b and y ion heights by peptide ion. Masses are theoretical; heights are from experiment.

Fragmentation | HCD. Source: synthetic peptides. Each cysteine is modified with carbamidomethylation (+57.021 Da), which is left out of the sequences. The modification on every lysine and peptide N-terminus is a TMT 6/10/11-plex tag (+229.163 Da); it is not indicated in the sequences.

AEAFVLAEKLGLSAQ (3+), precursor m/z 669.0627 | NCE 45
147.076:550 (y1)
218.114:170 (y2)
301.207:140 (b1)
305.146:30 (y3)
430.250:330 (b2)
473.300:100 (y7^2+)
501.287:650 (b3)
648.355:1000 (b4)
709.426:190 (b9^2+)
747.424:660 (b5)
765.968:40 (b10^2+)
794.479:110 (b11^2+)
860.508:170 (b6)
931.545:70 (b7)
1060.588:60 (b8)
1145.673:20 (y9)

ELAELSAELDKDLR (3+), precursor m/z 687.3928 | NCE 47
175.119:380 (y1)
288.203:1000 (y2)
359.213:350 (b1)
380.748:20 (y4^2+)
403.230:20 (y3)
472.297:180 (b2)
543.334:180 (b3)
672.377:230 (b4)
760.488:30 (y4)
785.461:50 (b5)
872.493:30 (b6)
943.530:10 (b7)
1072.572:10 (b8)
1275.711:10 (y9)

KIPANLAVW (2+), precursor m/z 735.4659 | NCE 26
205.097:30 (y1)
304.166:50 (y2)
491.826:50 (b5^2+)
548.368:170 (b6^2+)
583.887:780 (b7^2+)
587.428:20 (b1)
633.421:1000 (b8^2+)
700.512:50 (b2)
770.420:20 (y7)
982.645:10 (b5)
1095.729:20 (b6)
1166.766:60 (b7)
1265.835:10 (b8)

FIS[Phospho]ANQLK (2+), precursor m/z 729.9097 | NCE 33
376.276:790 (y1)
377.239:1000 (b1)
489.360:300 (y2)
490.323:360 (b2)
617.418:180 (y3)
731.461:210 (y4)
802.498:260 (y5)
842.401:20 (b5)
969.497:30 (y6)
970.460:20 (b6)
1083.544:20 (b7)

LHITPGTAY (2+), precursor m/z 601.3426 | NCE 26
182.081:100 (y1)
253.118:60 (y2)
343.254:30 (b1)
347.726:60 (b4^2+)
354.166:10 (y3)
396.252:20 (b5^2+)
424.763:70 (b6^2+)
475.287:150 (b7^2+)
480.313:100 (b2)
508.240:520 (y5)
510.806:190 (b8^2+)
593.397:220 (b3)
609.288:60 (y6)
694.445:1000 (b4)
848.519:60 (b6)
949.567:70 (b7)
1020.604:40 (b8)

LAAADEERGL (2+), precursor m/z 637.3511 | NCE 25
189.123:100 (y2)
343.254:370 (b1)
345.224:240 (y3)
414.291:170 (b2)
474.267:760 (y4)
485.328:120 (b3)
543.293:680 (b8^2+)
556.366:100 (b4)
571.804:160 (b9^2+)
603.310:910 (y5)
671.393:1000 (b5)
718.337:50 (y6)
789.374:50 (y7)
800.435:520 (b6)
860.411:80 (y8)
929.478:140 (b7)
931.448:260 (y9)

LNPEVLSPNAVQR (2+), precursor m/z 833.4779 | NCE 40
175.119:630 (y1)
303.178:150 (y2)
342.693:30 (y6^2+)
343.254:1000 (b1)
386.209:10 (y7^2+)
402.246:80 (y3)
457.297:980 (b2)
473.283:140 (y4)
554.350:70 (b3)
587.326:30 (y5)
683.393:680 (b4)
684.379:520 (y6)
771.411:260 (y7)
782.461:480 (b5)
884.495:230 (y8)
895.545:220 (b6)
982.577:200 (b7)
983.563:330 (y9)
1112.606:70 (y10)
1193.673:40 (b9)
1209.659:400 (y11)
1264.710:20 (b10)
1323.702:160 (y12)

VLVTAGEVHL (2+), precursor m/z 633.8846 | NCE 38
269.161:1000 (y2)
329.239:230 (b1)
368.229:90 (y3)
442.323:220 (b2)
541.391:240 (b3)
554.293:10 (y5)
568.337:50 (b9^2+)
642.439:140 (b4)
713.476:90 (b5)
770.497:160 (b6)
899.540:510 (b7)
998.608:170 (b8)

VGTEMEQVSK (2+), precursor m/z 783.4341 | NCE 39
329.239:950 (b1)
376.276:650 (y1)
386.260:400 (b2)
463.308:1000 (y2)
487.308:300 (b3)
562.376:350 (y3)
616.350:550 (b4)
690.435:200 (y4)
747.391:150 (b5)
819.477:150 (y5)
876.433:200 (b6)
950.518:100 (y6)
1004.492:100 (b7)

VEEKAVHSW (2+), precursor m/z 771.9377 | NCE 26
329.239:70 (b1)
429.188:200 (y3)
458.281:50 (b2)
472.794:30 (b4^2+)
508.313:50 (b5^2+)
528.257:40 (y4)
557.847:290 (b6^2+)
587.324:60 (b3)
599.294:40 (y5)
626.377:1000 (b7^2+)
669.893:670 (b8^2+)
944.582:60 (b4)
956.552:80 (y6)
1015.619:140 (b5)
1085.594:70 (y7)
1114.687:350 (b6)
1214.637:140 (y8)

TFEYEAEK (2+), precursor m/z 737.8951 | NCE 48
331.218:1000 (b1)
376.276:510 (y1)
478.286:350 (b2)
505.318:150 (y2)
576.355:190 (y3)
607.329:640 (b3)
705.398:70 (y4)
770.392:160 (b4)
868.461:50 (y5)
899.435:170 (b5)
970.472:40 (b6)
997.504:10 (y6)
1099.515:10 (b7)

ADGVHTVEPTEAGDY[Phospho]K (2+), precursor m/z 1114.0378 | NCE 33
301.207:120 (b1)
376.276:200 (y1)
416.234:940 (b2)
473.256:190 (b3)
572.324:700 (b4)
595.271:10 (y8^2+)
619.305:770 (y2)
709.383:550 (b5)
734.332:80 (y3)
791.354:290 (y4)
810.431:350 (b6)
828.379:110 (y12^2+)
862.391:360 (y5)
877.914:10 (y13^2+)
906.424:160 (y14^2+)
909.499:450 (b7)
926.404:20 (b15^2+)
963.938:80 (y15^2+)
991.434:60 (y6)
1038.542:1000 (b8)
1135.594:20 (b9)
1189.534:910 (y8)
1236.642:40 (b10)
1318.577:140 (y9)
1365.685:130 (b11)
1417.645:150 (y10)
1436.722:70 (b12)
1493.743:20 (b13)
1518.693:190 (y11)
1608.770:200 (b14)
1655.752:130 (y12)
1754.820:20 (y13)
1811.841:110 (y14)
1851.800:20 (b15)

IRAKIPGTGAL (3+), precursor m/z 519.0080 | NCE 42
132.102:1000 (y1)
203.139:360 (y2)
250.181:110 (b2^2+)
260.160:30 (y3)
343.254:130 (b1)
361.208:30 (y4)
464.329:200 (b4^2+)
499.355:130 (b2)
515.282:330 (y6)
520.871:260 (b5^2+)
570.393:90 (b3)
597.908:360 (b7^2+)
606.885:60 (y10^2+)
628.366:40 (y7)
648.432:300 (b8^2+)
676.943:780 (b9^2+)
712.461:90 (b10^2+)
1040.734:30 (b5)

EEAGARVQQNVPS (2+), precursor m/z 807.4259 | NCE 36
203.103:440 (y2)
302.171:30 (y3)
359.213:90 (b1)
422.230:50 (b6^2+)
488.255:90 (b2)
535.793:40 (b8^2+)
559.292:30 (b3)
599.823:100 (b9^2+)
616.314:20 (b4)
628.323:20 (y12^2+)
656.844:1000 (b10^2+)
687.351:40 (b5)
706.378:700 (b11^2+)
754.905:60 (b12^2+)
843.452:10 (b6)
1055.559:20 (y10)
1070.579:20 (b8)
1126.596:50 (y11)
1255.639:50 (y12)
1312.681:40 (b10)
1411.749:30 (b11)